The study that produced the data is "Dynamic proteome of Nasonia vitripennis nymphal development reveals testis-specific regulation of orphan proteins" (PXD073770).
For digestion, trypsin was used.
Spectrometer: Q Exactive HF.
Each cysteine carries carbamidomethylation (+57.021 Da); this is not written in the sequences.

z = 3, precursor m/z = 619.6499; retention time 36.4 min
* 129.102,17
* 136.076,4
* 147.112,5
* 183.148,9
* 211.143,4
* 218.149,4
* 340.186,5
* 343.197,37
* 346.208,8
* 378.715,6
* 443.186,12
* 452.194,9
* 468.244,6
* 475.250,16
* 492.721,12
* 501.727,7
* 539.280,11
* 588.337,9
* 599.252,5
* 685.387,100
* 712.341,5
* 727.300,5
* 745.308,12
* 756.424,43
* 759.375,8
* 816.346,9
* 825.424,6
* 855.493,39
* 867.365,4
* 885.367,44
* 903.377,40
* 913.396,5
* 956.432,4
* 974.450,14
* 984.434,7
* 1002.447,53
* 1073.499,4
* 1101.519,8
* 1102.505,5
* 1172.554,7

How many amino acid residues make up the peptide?
17 residues long.

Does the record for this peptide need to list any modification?
No modification to report.

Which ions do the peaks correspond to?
[(147.112, "y(1)"), (218.149, "y(2)"), (346.208, "y(3)"), (475.250, "y(4)"), (588.337, "y(5)"), (685.387, "y(6)"), (343.197, "y(6)++"), (756.424, "y(7)"), (378.715, "y(7)++"), (855.493, "y(8)"), (745.308, "b(6)"), (816.346, "b(7)"), (903.377, "b(8)"), (452.194, "b(8)++"), (1002.447, "b(9)"), (501.727, "b(9)++"), (1101.519, "b(10)"), (1172.554, "b(11)"), (129.102, "y(1)-H2O"), (727.300, "b(6)-H2O"), (885.367, "b(8)-H2O"), (443.186, "b(8)-H2O++"), (984.434, "b(9)-H2O"), (492.721, "b(9)-H2O++"), (974.450, "a(9)"), (183.148, "int(PI-CO)"), (211.143, "int(PI)"), (340.186, "int(PIE)"), (468.244, "int(PIEQ)"), (539.280, "int(PIEQA)")]

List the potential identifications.
EQRSEDASVVAPIEQAK
Reliability: 99%

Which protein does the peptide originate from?
Uncharacterized protein (A0A7M7IMA8), residues 347 to 363.

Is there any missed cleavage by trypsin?
Count: 1. Location: after R3.

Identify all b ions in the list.
b6, b7, b8, b9, b10 and b11.